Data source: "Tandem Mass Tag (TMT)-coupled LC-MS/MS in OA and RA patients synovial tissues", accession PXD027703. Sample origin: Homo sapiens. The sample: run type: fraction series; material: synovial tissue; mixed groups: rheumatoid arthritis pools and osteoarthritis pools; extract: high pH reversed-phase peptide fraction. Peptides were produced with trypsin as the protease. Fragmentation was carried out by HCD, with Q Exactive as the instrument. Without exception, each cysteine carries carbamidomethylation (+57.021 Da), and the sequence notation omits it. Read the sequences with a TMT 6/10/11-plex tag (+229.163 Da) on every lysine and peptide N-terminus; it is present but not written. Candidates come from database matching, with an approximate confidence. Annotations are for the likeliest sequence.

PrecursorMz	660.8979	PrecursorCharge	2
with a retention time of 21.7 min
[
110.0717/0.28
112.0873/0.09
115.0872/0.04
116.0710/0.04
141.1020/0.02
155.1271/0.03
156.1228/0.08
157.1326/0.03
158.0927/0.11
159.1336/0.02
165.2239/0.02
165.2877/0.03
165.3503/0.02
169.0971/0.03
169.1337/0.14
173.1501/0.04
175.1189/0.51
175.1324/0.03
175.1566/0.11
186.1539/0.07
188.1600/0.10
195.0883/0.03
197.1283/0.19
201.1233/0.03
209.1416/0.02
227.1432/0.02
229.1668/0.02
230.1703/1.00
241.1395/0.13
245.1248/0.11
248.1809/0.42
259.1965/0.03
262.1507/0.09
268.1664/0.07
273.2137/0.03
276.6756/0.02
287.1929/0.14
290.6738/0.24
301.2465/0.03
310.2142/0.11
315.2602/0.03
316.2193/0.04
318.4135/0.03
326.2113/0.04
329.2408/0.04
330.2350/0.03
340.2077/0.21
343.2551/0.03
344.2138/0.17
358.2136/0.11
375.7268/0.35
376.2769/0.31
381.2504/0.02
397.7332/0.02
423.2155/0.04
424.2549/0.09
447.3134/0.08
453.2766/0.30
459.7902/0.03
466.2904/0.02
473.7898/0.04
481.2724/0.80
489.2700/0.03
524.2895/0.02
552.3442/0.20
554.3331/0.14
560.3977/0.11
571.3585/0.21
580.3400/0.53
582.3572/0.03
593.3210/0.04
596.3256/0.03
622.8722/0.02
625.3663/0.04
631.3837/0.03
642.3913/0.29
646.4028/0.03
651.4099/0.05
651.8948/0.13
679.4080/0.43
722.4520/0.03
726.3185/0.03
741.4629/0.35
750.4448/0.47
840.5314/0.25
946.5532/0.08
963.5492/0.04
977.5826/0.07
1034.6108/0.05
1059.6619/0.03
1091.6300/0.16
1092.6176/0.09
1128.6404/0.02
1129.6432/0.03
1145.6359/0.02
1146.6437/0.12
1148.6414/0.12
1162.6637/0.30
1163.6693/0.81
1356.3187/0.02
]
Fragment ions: 110.0717 (H immonium) | 112.0873 (R-NH3 immonium) | 141.1020 (internal-AP-CO) | 158.0927 (y1-NH3) | 169.0971 (internal-AP) | 169.1337 (internal-PV-CO) | 175.1189 (y1) | 195.0883 (internal-GH) | 197.1283 (internal-PV) | 201.1233 (internal-LS) | 230.1703 (tag ion) | 245.1248 (y2-NH3) | 259.1965 (a1) | 262.1507 (y2) | 268.1664 (internal-VAP) | 287.1929 (b1) | 310.2142 (internal-PVL) | 316.2193 (a2) | 340.2077 (b5^2) | 344.2138 (b2) | 358.2136 (y3-NH3) | 375.7268 (b6^2) | 381.2504 (internal-APVL) | 424.2549 (b7^2) | 453.2766 (a3) | 473.7898 (b8^2) | 481.2724 (b3) | 552.3442 (a4) | 554.3331 (y5-NH3) | 571.3585 (y5) | 580.3400 (b4) | 625.3663 (y6-NH3) | 642.3913 (y6) | 651.4099 (a5) | 651.8948 (precursor-H2O^2) | 679.4080 (b5) | 722.4520 (a6) | 741.4629 (y7) | 750.4448 (b6) | 840.5314 (y8) | 977.5826 (y9) | 1034.6108 (y10) | 1059.6619 (b9)
Best hit: GGHVVAPVLSR (prob. 0.90)
Formula: C56[13C]4H102N17[15N]O15
Calculated mass: 1319.7877 Da
Precursor mass error: -4.9 ppm
Bonds covered: 10 of 10
Protein: Glutathione hydrolase 5 proenzyme (GGT5, P36269)
Observed mass: 1319.781 Da